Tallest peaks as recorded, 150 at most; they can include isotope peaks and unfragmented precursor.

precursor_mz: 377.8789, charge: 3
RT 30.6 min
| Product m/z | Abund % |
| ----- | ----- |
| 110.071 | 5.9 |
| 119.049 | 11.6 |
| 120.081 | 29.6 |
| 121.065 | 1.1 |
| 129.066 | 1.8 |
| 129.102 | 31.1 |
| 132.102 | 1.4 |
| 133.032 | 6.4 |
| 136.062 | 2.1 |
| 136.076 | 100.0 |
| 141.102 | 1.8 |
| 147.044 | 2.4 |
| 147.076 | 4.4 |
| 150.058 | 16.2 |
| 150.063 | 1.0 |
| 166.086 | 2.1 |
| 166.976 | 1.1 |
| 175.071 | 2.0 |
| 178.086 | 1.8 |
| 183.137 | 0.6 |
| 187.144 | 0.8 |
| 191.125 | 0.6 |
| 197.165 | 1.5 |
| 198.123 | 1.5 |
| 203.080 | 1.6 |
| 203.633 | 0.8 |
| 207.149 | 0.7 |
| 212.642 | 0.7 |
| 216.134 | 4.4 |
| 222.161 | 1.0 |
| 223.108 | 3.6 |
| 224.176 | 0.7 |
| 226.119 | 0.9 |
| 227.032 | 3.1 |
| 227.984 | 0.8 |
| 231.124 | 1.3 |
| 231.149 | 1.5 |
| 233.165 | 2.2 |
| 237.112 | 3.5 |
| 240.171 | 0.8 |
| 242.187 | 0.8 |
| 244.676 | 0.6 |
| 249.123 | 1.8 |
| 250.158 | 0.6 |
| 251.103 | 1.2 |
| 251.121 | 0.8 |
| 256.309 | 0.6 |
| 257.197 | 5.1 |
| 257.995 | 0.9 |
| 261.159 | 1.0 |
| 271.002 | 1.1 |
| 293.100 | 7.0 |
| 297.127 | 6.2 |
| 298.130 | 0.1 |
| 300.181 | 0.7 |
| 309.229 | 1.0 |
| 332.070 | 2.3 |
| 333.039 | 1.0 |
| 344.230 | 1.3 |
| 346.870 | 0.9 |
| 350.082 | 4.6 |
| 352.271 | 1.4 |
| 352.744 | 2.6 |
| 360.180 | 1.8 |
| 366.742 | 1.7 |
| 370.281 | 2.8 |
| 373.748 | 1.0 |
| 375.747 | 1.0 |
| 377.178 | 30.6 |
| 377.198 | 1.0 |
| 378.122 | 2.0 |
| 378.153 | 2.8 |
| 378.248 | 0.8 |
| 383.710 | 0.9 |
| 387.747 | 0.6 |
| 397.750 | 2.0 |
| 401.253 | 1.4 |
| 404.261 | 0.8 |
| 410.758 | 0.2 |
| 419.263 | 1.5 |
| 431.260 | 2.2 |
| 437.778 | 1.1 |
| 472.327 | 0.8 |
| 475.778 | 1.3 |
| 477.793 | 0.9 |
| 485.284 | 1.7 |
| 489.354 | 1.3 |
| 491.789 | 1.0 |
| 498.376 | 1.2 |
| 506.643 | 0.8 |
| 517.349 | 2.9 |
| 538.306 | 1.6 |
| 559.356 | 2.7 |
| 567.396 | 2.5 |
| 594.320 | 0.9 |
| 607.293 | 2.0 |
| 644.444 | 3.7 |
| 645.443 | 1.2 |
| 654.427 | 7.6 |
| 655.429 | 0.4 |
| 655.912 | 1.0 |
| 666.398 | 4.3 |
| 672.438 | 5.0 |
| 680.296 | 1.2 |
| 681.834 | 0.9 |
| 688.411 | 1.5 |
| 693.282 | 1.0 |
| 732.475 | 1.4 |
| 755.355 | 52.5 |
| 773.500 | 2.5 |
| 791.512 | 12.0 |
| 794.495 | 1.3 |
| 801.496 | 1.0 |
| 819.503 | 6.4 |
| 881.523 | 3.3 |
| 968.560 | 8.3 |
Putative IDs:
1. YSSKKKIFM (prob. 0.99)
Mods: none | Formula: C53H86N12O13S | Monoisotopic mass: 1130.6158 Da
Annotated peaks:
136.076 → imm Y
120.081 → imm F
150.058 → y1
968.560 → y8
297.127 → y2
257.197 → internal-KK
147.076 → internal-SS-CO
216.134 → internal-SK
666.398 → y5
223.108 → a2
881.523 → y7
517.349 → internal-KKIF
370.281 → internal-KKI
431.260 → internal-SSKK
233.165 → internal-IF-CO
397.750 → y6++
175.071 → internal-SS
538.306 → y4
198.123 → internal-SK-H2O
344.230 → internal-SKK
794.495 → y6
475.778 → y8-H2O++
251.103 → b2
498.376 → internal-KKKI
261.159 → internal-IF
491.789 → b8++
594.320 → b5
242.187 → internal-KI
472.327 → internal-SKKK
298.130 → y2 isotope

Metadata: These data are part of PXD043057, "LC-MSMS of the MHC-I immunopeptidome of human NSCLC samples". The sample material stems from Homo sapiens. Sample conditions: material: lung tumor tissue; clinical group: non-small cell lung carcinoma; extract: MHC class I immunoprecipitation (W6/32), eluted peptides. Enzyme: none (no digestion step). The measurements were made on orbitrap.